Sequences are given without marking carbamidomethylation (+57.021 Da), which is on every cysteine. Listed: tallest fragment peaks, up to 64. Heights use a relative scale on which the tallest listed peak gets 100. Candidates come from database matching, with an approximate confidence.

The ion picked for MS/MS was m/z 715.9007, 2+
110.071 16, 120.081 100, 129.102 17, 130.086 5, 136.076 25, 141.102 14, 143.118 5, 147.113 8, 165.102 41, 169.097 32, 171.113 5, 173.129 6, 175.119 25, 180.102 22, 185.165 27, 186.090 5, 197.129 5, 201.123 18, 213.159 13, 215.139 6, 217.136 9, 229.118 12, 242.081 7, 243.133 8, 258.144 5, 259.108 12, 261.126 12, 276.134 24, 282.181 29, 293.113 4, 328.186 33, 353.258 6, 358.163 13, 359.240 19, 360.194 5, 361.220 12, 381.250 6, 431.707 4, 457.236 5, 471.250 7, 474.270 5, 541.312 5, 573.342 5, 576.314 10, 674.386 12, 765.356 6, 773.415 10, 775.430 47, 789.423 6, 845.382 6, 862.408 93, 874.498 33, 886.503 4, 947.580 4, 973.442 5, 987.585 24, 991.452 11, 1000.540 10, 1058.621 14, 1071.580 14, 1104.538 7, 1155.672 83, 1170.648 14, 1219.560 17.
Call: FQPALVTTVDALR
ID confidence: 0.99
Modified residues: none | Calculated monoisotopic mass: 1429.7929 Da | Precursor mass error: -4.2 ppm | Matched intensity: 41% | Bond coverage: 9 of 12 | Source protein: Ubiquitin carboxyl-terminal hydrolase 24 (Usp24, B1AY13) | Protein positions: 372-384 | Organism: Mus musculus | Measured neutral mass: 1429.787 Da | Order not shown by the fragments: F1-Q2, T8-V9, A11-L12
Annotated peaks:
120.081: immonium F
175.119: y1
259.108: b2-NH3
276.134: b2
282.181: int PAL
359.240: y3
381.250: int PALV
457.236: y4-NH3
474.270: y4
674.386: y6
775.430: y7
874.498: y8
987.585: y9
1058.621: y10
1155.672: y11

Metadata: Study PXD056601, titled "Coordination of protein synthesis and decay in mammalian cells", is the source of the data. Source species: Mus musculus. The enzyme used for digestion was trypsin. Acquisition details: instrument Orbitrap Exploris 480, fragmentation HCD.